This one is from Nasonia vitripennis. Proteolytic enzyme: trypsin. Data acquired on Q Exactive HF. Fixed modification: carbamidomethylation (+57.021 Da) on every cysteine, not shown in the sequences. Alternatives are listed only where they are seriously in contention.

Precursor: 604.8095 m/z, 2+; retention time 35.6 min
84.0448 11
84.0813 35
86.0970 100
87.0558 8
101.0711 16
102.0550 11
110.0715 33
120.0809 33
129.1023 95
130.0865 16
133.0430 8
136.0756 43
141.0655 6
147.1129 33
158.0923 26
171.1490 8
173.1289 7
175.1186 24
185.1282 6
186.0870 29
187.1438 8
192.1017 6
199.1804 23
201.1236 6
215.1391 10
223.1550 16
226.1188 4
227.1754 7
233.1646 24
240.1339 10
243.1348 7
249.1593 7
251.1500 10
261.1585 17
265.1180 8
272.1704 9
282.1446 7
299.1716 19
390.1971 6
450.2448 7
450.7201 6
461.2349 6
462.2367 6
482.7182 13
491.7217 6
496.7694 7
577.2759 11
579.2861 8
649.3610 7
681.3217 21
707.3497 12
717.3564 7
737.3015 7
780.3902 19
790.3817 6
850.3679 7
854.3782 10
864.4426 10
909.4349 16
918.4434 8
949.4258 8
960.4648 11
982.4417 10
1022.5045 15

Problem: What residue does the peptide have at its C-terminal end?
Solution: That is arginine (R).

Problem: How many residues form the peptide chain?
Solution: The peptide is 9 residues long.

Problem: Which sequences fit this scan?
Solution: {"LLQM(ox)QEQFR": "firm"}

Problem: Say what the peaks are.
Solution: imm(L/I) at 86.0970; imm(F) at 120.0809; y(1)-NH3 at 158.0923; y(1) at 175.1186; a(2) at 199.1804; imm(Q) at 101.0711; y(7)-H2O^2 at 482.7182; y(5) at 707.3497; imm(E) at 102.0550; imm(E-H2O) at 84.0448; y(7) at 982.4417; y(6) at 854.3782; y(7)-CH4SO at 918.4434; y(4) at 579.2861; b(2) at 227.1754; y(3) at 450.2448; y(6)-CH4SO at 790.3817; y(7)^2 at 491.7217

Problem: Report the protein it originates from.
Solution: Spectrin alpha chain (A0A7M7IPM5), residues 2048 to 2056; the same sequence is also encoded elsewhere (other genes: 1).